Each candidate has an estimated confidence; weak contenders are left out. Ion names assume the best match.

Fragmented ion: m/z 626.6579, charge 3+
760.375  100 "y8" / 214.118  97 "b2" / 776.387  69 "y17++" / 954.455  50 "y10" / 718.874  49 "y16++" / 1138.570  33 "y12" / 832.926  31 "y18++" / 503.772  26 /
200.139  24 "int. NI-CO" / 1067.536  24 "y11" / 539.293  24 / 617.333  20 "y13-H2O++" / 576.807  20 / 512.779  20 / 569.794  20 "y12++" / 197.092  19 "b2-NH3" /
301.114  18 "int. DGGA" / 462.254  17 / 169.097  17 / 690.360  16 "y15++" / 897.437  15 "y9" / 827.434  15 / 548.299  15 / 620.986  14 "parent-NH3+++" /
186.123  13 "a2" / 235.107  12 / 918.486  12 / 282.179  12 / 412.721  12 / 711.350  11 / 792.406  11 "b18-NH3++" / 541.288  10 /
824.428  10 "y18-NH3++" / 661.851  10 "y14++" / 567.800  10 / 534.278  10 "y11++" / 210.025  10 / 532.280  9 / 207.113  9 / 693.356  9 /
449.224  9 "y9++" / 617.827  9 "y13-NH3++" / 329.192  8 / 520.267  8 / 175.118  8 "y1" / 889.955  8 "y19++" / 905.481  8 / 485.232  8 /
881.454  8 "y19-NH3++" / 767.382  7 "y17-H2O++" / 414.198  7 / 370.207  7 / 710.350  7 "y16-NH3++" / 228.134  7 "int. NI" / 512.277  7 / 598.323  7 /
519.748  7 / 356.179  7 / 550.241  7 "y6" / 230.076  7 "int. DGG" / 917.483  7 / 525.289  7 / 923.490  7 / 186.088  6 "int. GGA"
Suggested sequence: VNIDGGAIALGHPLGASGCR, 0.99
Modified residues: none
Chemical formula: C79H132N26O25S
Precursor neutral mass: 1876.952 Da
Order not fixed by the main ion series: A7-I8, P13-L14, G15-C19

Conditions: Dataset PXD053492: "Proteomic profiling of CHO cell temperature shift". Sample origin: Cricetulus griseus. Experimental condition: strain: CHO-K1 (monoclonal antibody producing); material: cells; medium: SFM-II; treatment: 37 °C (no shift). The digestion used trypsin. Instrument: Orbitrap Eclipse (fragmentation by HCD).